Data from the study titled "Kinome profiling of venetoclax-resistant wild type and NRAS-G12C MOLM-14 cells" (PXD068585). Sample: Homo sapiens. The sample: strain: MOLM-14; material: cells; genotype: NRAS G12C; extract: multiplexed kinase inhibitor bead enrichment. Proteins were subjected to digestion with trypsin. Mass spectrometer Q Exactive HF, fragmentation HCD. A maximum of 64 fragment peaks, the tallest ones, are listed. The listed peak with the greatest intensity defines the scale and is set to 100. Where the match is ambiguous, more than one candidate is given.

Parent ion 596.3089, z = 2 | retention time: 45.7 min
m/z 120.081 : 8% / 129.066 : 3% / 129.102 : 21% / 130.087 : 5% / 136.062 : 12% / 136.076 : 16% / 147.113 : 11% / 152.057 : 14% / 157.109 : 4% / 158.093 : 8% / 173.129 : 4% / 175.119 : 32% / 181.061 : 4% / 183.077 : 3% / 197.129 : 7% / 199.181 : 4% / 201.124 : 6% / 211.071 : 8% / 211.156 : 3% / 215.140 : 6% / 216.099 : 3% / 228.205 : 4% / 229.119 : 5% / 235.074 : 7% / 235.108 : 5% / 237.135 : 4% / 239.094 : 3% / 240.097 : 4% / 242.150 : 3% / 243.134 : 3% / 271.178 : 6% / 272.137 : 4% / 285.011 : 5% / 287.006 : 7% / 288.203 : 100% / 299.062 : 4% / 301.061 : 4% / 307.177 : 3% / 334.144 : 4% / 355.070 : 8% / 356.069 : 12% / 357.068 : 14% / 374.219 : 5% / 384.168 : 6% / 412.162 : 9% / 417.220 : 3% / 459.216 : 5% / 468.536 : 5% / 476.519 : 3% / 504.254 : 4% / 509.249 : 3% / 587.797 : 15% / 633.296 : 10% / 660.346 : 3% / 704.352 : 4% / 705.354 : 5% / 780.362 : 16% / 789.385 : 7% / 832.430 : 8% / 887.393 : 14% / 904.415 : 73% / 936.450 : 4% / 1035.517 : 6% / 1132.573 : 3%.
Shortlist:
- RVFQEEDLR	99%
Chemical formula: C51H82N16O17 | Mass error: -1.0 ppm | Share of listed intensity explained: 49% | Order not fixed by the main ion series: F3-E5
Peak identities:
120.08 → immonium F
157.11 → y1-H2O+
158.09 → y1-NH3+
175.12 → y1+
201.12 → internal DL-CO
229.12 → internal DL
271.18 → y2-NH3+
288.20 → y2+
509.25 → b8++
587.80 → precursor-NH3++
660.35 → b5+
789.39 → b6+
887.39 → b7-NH3+
904.42 → b7+
936.45 → y7+
1035.52 → y8+